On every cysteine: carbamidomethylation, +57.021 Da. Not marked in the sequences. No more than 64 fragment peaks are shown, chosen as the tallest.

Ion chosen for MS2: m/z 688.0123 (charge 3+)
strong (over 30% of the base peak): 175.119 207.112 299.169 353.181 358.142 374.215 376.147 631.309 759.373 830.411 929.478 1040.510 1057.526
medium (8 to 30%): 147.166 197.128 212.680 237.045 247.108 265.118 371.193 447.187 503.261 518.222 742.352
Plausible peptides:
  EYTAAVEAK[Acetyl]QVAQQEAQR, probable
Modified residues: acetylation on K9; Elemental formula: C87H140N26O32; Error: +1.2 ppm; Matched intensity: 76%; Protein match: Prohibitin-2 (Phb2, O35129); Precursor neutral mass: 2061.015 Da
Assignments: 175.119 y1 | 265.118 a2 | 299.169 int. K[Acetyl]Q | 353.181 int. EAK[Acetyl]-H2O | 371.193 int. EAK[Acetyl] | 374.215 y3 | 376.147 b3-H2O | 447.187 b4-H2O | 503.261 y4 | 518.222 b5-H2O | 631.309 y5 | 742.352 y6-NH3 | 759.373 y6 | 830.411 y7 | 929.478 y8 | 1040.510 y9-NH3 | 1057.526 y9

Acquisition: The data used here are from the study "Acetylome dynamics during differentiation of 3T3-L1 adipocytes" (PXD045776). The material is from Mus musculus. enzyme=trypsin. Data acquired on Q Exactive HF.